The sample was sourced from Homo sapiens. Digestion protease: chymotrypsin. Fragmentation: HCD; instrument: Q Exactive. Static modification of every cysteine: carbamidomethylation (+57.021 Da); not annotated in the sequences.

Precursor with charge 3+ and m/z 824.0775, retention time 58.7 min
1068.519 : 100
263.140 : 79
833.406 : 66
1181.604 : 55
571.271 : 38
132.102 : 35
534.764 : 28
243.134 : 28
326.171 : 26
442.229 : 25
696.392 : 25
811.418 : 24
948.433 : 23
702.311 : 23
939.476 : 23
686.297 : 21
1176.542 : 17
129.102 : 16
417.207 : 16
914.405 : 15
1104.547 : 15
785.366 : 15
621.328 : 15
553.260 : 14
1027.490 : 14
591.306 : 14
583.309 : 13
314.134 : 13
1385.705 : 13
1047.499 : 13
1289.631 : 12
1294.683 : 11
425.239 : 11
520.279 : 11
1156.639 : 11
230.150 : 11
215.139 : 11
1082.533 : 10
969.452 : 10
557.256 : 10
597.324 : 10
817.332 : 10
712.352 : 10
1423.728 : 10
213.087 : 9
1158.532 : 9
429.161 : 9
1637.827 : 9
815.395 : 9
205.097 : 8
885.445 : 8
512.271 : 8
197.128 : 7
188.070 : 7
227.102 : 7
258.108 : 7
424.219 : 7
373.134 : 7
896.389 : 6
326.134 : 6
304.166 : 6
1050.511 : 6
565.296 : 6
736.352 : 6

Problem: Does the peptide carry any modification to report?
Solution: No, there is none to report.

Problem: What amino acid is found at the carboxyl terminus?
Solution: Leucine or isoleucine [L/I].

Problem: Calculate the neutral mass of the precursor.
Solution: Evaluating 3 × (m/z − 1.00728) gives 2469.211 Da.

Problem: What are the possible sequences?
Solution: VPEVSALDQEIIEVDPDTKEML - 95%

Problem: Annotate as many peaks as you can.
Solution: 132.102 y1; 197.128 b2; 213.087 internal DP; 215.139 internal EI-CO; 227.102 internal PE; 230.150 internal TK; 243.134 internal EI; 258.108 internal QE; 263.140 y2; 314.134 internal PDT; 326.171 b3; 373.134 internal DQE; 417.207 y7(2+); 425.239 b4; 429.161 internal DPDT; 442.229 internal PDTK; 512.271 b5; 520.279 y4; 565.296 b6-H2O; 571.271 internal PDTKE; 583.309 b6; 597.324 internal PEVSAL; 621.328 y5; 696.392 b7; 702.311 internal PDTKEM; 736.352 y6; 811.418 b8; 815.395 y7-H2O; 833.406 y7; 939.476 b9; 948.433 y8; 1047.499 y9; 1050.511 b10-H2O; 1068.519 b10; 1104.547 b20(2+); 1158.532 y10-H2O; 1176.542 y10; 1181.604 b11; 1289.631 y11; 1294.683 b12; 1423.728 b13; 1637.827 b15

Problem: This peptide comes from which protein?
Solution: Small ribosomal subunit protein eS17 (RPS17, P08708), residues 85 to 106.

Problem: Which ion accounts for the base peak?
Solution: For m/z 1068.519, the assignment is b10: the first 10 residues (VPEVSALDQE), charge 1+.

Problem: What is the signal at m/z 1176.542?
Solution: That's y10 at m/z 1176.542, in other words the last 10 residues (EVDPDTKEML), charge 1+.